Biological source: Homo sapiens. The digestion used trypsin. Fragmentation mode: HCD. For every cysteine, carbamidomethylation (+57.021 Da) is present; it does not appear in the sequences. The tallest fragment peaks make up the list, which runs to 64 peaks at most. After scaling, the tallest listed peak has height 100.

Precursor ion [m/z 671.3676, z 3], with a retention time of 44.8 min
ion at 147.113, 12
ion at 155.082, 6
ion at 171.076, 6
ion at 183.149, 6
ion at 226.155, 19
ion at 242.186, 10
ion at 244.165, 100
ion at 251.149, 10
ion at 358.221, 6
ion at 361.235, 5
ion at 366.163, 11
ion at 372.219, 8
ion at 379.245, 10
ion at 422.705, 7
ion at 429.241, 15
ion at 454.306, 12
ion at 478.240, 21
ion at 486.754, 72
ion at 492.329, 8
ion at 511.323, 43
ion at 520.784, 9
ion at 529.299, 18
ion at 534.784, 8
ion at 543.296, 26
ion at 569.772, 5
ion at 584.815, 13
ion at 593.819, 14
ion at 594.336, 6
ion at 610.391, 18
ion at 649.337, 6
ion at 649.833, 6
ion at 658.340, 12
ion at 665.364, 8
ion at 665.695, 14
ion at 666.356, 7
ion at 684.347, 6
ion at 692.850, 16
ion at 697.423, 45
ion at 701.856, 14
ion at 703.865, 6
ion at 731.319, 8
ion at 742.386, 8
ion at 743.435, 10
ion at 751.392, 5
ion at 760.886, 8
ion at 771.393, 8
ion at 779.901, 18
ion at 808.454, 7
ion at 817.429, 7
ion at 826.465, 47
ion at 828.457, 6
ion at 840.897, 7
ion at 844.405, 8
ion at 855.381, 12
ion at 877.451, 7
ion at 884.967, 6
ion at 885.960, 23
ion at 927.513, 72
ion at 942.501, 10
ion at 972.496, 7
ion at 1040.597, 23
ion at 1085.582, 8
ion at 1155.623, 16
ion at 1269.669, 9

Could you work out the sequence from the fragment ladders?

Precursor m/z 671.3676 at 3+ works out to 2011.081 Da neutral mass.

We read the y series from the C-terminus, starting from water plus a proton (19.018):
y1 147.113: +128.095 = K
y2 244.165: +97.052 = P
y4 454.306: +210.141 = maybe L/I + P; order not shown
y5 511.323: +57.017 = G
y6 610.391: +99.068 = V
y7 697.423: +87.032 = S
y8 826.465: +129.042 = E
y9 927.513: +101.048 = T
y10 1040.597: +113.084 = L/I
y11 1155.623: +115.026 = possibly D
y12 1269.669: +114.046 = N
From the last y ion to the intact peptide (MH+): 742.42 = an unassigned stretch

We read the b series from the N-terminus, starting from a proton (1.007):
b2 242.186: +241.179 = maybe K + L/I; order not shown
b3 379.245: +137.059 = H
b4 492.329: +113.084 = L/I
b6 743.435: +251.106 = maybe H + N; order not shown
b8 972.496: +229.061 = maybe D + N; order not shown
b9 1085.582: +113.086 = L/I

Sequence with mass gaps: [241.179 Da]HL[251.106 Da]N[115.026 Da]LTESVG[210.141 Da]PK. Read L as L or I.

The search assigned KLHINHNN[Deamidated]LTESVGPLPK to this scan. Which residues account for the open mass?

241.179 = KL (calculated 241.179)
251.106 = NH (calculated 251.102)
115.026 = N[Deamidated] (calculated 115.027)
210.141 = PL (calculated 210.137)
Whole peptide: calculated 2011.085 Da, measured 2011.081.

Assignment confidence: 98%
Ions assigned: 147.11 y1, 155.08 int(GP), 226.16 y2-18, 242.19 b2, 244.17 y2, 251.15 int(LH), 361.24 b3-18, 372.22 b6^2, 379.25 b3, 429.24 b7^2, 454.31 y4, 478.24 b8-17^2, 486.75 b8^2, 492.33 b4, 511.32 y5, 534.78 b9-17^2, 543.30 b9^2, 584.82 b10-18^2, 593.82 b10^2, 610.39 y6, 649.34 b11-18^2, 649.83 b11-17^2, 658.34 b11^2, 665.36 precursor-18^3, 665.70 precursor-17^3, 692.85 b12-18^2, 697.42 y7, 701.86 b12^2, 703.87 y13^2, 742.39 b13-18^2, 743.44 b6, 751.39 b13^2, 760.89 y14^2, 771.39 b14-17^2, 779.90 b14^2, 808.45 y8-18, 817.43 y15^2, 826.47 y8, 877.45 y16-17^2, 884.97 b16^2, 885.96 y16^2, 927.51 y9, 942.50 y17^2, 972.50 b8, 1040.60 y10, 1085.58 b9, 1155.62 y11, 1269.67 y12